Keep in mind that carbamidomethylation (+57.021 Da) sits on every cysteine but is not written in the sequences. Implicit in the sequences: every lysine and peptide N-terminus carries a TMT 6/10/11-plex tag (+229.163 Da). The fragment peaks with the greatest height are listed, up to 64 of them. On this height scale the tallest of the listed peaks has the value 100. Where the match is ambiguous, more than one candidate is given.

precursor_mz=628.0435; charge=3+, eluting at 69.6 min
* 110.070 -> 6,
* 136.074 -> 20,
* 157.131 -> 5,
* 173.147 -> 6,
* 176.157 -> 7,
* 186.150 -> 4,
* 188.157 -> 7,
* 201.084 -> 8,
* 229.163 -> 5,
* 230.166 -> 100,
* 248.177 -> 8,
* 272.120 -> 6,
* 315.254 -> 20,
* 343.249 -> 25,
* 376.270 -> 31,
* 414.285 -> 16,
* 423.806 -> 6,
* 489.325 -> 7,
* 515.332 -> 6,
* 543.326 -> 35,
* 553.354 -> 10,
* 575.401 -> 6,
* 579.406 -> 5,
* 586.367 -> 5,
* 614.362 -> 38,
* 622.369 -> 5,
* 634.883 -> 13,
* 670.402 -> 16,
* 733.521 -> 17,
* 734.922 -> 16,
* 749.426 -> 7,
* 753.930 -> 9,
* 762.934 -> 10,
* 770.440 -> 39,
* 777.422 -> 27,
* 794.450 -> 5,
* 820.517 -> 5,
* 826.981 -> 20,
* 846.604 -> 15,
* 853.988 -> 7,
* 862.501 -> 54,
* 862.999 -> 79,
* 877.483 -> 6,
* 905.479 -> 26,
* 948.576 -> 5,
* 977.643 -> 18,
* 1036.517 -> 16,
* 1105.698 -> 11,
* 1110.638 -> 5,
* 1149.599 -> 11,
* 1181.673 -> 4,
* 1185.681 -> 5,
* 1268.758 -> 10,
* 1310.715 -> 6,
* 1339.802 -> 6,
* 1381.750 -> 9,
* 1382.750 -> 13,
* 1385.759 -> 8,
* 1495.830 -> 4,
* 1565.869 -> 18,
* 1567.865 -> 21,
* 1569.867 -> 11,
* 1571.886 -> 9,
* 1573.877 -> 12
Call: IAEAYQMLKK 0.99
Molecular formula: C78[13C]12H151N16[15N]3O21S | Calculated mass: 1881.1366 Da | Matched intensity: 62% | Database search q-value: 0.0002 | Measured neutral mass: 1881.109 Da
Annotation:
136.074 → immonium Y
201.084 → int(AE)
230.166 → whole tag
272.120 → int(AEA)
315.254 → a1
343.249 → b1
376.270 → y1
414.285 → b2
423.806 → y3²⁺
489.325 → y4²⁺
515.332 → a3
543.326 → b3
553.354 → y5²⁺
586.367 → a4
614.362 → b4
622.369 → prec-NH3³⁺
634.883 → y6²⁺
670.402 → y7²⁺
733.521 → y2
734.922 → y8²⁺
749.426 → a5
753.930 → b9²⁺
770.440 → y9²⁺
777.422 → b5
846.604 → y3
877.483 → a6
905.479 → b6
977.643 → y4
1036.517 → b7
1105.698 → y5
1149.599 → b8
1268.758 → y6
1339.802 → y7

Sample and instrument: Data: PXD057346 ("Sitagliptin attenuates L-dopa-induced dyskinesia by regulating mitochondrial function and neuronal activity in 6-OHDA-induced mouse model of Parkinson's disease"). The sample was taken from Mus musculus. Sample conditions: run type: fraction series; material: striatum; mixed conditions: vehicle + L-dopa and sitagliptin + L-dopa; fraction: fraction 07. The peptides come from proteins digested with trypsin. MS/MS on Orbitrap Exploris 240, fragmentation by HCD.